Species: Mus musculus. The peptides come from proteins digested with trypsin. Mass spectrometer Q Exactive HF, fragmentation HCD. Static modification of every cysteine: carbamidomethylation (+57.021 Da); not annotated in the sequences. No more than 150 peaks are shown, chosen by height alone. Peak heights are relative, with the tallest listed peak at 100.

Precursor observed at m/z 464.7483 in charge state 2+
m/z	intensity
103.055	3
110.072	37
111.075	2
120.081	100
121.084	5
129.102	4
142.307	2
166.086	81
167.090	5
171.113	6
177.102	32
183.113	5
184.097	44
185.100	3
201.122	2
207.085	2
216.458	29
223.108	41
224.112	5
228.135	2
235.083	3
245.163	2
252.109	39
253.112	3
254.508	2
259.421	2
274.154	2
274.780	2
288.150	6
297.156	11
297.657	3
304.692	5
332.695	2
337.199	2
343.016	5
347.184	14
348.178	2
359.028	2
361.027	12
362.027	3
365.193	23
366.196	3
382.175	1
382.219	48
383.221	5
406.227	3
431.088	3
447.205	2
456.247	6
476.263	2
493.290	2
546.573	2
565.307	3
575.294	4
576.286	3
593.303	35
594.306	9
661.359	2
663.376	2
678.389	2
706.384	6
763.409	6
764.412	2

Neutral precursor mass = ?
927.482 Da, obtained as 2 × (m/z − 1.00728).

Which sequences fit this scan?
HNLK(succ)LGF (probable, 90%)

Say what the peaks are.
120.081: immonium F; 166.086: y1; 223.108: y2; 252.109: b2; 110.072: immonium H; 593.303: b4; 365.193: b3; 347.184: b3-H2O; 297.156: b4 2+; 594.306: b4 M+1; 763.409: b6; 456.247: internal NLK(succ); 288.150: b4-H2O 2+; 171.113: internal LG; 706.384: b5; 167.090: y1 M+1; 121.084: immonium F M+1; 224.112: y2 M+1; 575.294: b4-H2O; 297.657: b4 2+ M+1; 565.307: a4; 235.083: b2-NH3; 253.112: b2 M+1; 366.196: b3 M+1; 764.412: b6 M+1; 337.199: a3; 228.135: internal NL; 678.389: a5; 111.075: immonium H M+1

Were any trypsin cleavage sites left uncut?
No.

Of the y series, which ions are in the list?
y1 and y2.